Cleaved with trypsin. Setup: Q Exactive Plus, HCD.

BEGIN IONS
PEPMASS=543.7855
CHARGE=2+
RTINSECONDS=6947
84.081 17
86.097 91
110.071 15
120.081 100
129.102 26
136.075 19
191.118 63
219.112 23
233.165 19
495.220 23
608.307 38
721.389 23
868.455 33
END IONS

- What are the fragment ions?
  y4 (495.22), y5 +I (608.31), y6 +I (721.39), y7 +F (868.46), b2 +AF (219.11), y1-H2O (129.10), a2 (191.12), Imm-K-NH3 (84.08), Imm-L/I (86.10), Imm-F (120.08)

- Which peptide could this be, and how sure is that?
  1. AFFIIC[Carbamidomethyl]TSK - 99%

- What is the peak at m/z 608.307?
  m/z 608.307 is assigned as y5, that is, the last 5 residues (ICTSK), charge 1+.